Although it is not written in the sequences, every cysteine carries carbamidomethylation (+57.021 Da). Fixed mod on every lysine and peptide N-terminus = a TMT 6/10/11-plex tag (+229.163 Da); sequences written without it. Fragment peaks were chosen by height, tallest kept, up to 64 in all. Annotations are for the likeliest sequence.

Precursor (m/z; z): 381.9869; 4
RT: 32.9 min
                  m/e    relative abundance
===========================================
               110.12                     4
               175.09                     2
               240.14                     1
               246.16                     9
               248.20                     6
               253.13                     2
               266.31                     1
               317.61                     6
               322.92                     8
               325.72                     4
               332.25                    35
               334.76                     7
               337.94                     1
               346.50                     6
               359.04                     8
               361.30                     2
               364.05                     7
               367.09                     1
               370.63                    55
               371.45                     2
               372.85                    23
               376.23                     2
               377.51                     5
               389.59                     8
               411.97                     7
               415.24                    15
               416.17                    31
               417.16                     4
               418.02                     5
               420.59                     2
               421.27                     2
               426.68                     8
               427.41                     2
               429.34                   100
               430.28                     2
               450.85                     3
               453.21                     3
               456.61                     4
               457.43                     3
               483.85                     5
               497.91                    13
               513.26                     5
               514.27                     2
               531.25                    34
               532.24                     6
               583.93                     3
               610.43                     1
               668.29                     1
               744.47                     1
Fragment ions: 497.91: y6 2+; 332.25: y6 3+; 583.93: y8 2+; 389.59: y8 3+; 359.04: b1; 531.25: b3; 110.12: immonium H
Assignment: EDGLVLHKR (prob. 0.65)
Observed mass: 1523.918 Da

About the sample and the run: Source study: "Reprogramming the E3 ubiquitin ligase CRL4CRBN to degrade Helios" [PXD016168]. Source organism: Homo sapiens. Sample conditions: run type: fraction series; strain: Jurkat; material: cells; health: T-cell acute lymphoblastic leukemia cell line; time: 4 hours; tmt channels: vehicle (DMSO) x3, ALV1 1 µM, ALV2 1 µM; fraction: 2. For digestion, trypsin was used. The peptide ions were fragmented by CID; the mass spectrometer was Orbitrap Fusion Lumos. MS2 resolution: low (0.5 m/z tolerance).